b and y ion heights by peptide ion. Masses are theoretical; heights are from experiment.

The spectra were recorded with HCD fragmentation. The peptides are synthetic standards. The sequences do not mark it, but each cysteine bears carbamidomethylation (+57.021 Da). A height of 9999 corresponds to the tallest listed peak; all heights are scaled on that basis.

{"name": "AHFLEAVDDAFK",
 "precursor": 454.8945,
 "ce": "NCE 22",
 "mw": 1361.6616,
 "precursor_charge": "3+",
 "ions": {"147.113": [300, "y1"], "209.103": [400, "b2"], "294.181": [400, "y2"], "298.140": [500, "y5^2"], "299.653": [300, "b5^2"], "335.171": [800, "b6^2"], "347.674": [1400, "y6^2"], "356.172": [1000, "b3"], "365.218": [700, "y3"], "383.193": [400, "y7^2"], "384.706": [300, "b7^2"], "469.256": [1400, "b4"], "480.245": [1500, "y4"], "595.272": [9999, "y5"], "598.298": [2800, "b5"], "669.336": [7499, "b6"], "694.341": [2600, "y6"], "765.378": [1500, "y7"], "768.404": [300, "b7"]}}

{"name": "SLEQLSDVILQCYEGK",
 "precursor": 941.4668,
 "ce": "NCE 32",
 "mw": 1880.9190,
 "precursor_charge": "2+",
 "ions": {"147.113": [600, "y1"], "201.123": [7099, "b2"], "204.134": [3999, "y2"], "330.166": [4199, "b3"], "333.177": [2300, "y3"], "458.225": [5000, "b4"], "496.240": [3701, "y4"], "571.309": [2800, "b5"], "656.271": [8500, "y5"], "658.341": [500, "b6"], "773.368": [1100, "b7"], "784.329": [5898, "y6"], "872.436": [1500, "b8"], "897.413": [9999, "y7"], "985.520": [600, "b9"], "1010.498": [7201, "y8"], "1098.604": [200, "b10"], "1109.566": [3000, "y9"], "1224.593": [3501, "y10"], "1311.625": [9701, "y11"], "1424.709": [3401, "y12"], "1552.768": [500, "y13"], "1681.810": [300, "y14"]}}

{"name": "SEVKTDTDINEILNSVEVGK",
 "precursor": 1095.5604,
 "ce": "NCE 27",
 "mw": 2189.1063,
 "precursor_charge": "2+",
 "ions": {"147.113": [633, "y1"], "204.134": [8988, "y2"], "217.082": [5825, "b2"], "303.203": [6835, "y3"], "316.150": [3164, "b3"], "432.245": [6708, "y4"], "444.245": [3037, "b4"], "531.314": [2912, "y5"], "545.293": [3923, "b5"], "618.346": [4177, "y6"], "660.320": [5825, "b6"], "673.328": [1266, "b12^2"], "732.389": [6454, "y7"], "830.407": [1772, "b15^2"], "845.473": [9618, "y8"], "876.395": [3796, "b8"], "937.989": [9999, "y17^2"], "958.557": [3164, "y9"], "987.523": [9237, "y18^2"], "989.479": [4809, "b9"], "1103.521": [2785, "b10"], "1201.642": [7216, "y11"], "1232.564": [4431, "b11"], "1314.726": [3418, "y12"], "1345.648": [4304, "b12"], "1429.753": [3037, "y13"], "1458.732": [3164, "b13"], "1530.801": [4050, "y14"], "1572.775": [3164, "b14"], "1645.828": [5571, "y15"], "1746.876": [7719, "y16"], "1887.918": [2025, "b17"], "1986.987": [1518, "b18"]}}

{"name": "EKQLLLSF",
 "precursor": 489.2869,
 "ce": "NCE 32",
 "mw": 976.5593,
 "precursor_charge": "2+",
 "ions": {"166.086": [9999, "y1"], "253.118": [8598, "y2"], "258.145": [700, "b2"], "366.202": [300, "y3"], "386.203": [700, "b3"], "499.287": [1100, "b4"], "612.372": [1500, "b5"], "725.456": [700, "b6"], "812.488": [300, "b7"]}}

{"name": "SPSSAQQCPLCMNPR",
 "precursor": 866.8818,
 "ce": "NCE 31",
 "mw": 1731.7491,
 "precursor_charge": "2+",
 "ions": {"175.119": [400, "y1"], "185.092": [1700, "b2"], "272.124": [600, "b3"], "272.172": [1999, "y2"], "386.215": [1500, "y3"], "430.193": [800, "b5"], "517.255": [1300, "y4"], "558.252": [800, "b6"], "677.286": [2400, "y5"], "823.366": [1800, "y14^2"], "846.341": [600, "b8"], "887.423": [9999, "y7"], "1047.453": [6899, "y8"], "1175.512": [4499, "y9"], "1303.570": [3000, "y10"], "1374.608": [1000, "y11"]}}

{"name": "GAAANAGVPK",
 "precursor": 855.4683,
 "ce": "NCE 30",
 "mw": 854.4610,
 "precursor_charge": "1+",
 "ions": {"200.103": [1250, "b3"], "244.166": [9999, "y2"], "343.234": [1111, "y3"], "385.183": [1944, "b5"], "400.255": [4167, "y4"], "456.220": [3056, "b6"], "471.293": [3610, "y5"], "513.242": [4028, "b7"], "585.336": [1111, "y6"], "612.310": [7778, "b8"]}}